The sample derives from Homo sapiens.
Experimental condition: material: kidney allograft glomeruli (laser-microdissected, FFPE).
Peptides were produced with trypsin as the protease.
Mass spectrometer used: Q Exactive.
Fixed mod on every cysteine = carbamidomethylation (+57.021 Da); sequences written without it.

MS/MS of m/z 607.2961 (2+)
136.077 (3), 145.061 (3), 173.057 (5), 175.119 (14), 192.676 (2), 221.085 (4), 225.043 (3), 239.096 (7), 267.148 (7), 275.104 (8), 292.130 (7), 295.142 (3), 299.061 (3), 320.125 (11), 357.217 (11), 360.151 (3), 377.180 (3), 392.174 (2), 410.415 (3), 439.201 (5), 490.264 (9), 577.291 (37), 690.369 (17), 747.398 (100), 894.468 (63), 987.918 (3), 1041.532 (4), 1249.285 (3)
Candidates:
1. DGFFGLSISDR [confident]
Modifications: none; Monoisotopic mass: 1212.5775 Da; Precursor mass error: +0.1 ppm; Matched intensity: 84%; Bonds covered: 8 of 10; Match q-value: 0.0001; Protein: Laminin subunit beta-2 (LAMB2, P55268); Protein positions: 454-464; Observed mass: 1212.578 Da; Order not shown by the fragments: D1-G2, S9-D10
Fragment assignments:
y1: 175.119
y3: 377.180
y4: 490.264
y5: 577.291
y6: 690.369
y7: 747.398
y8: 894.468
y9: 1041.532
b2: 173.057
b3: 320.125
y3-NH3: 360.151
a2: 145.061
a3: 292.130
int FF-CO: 267.148
int FF: 295.142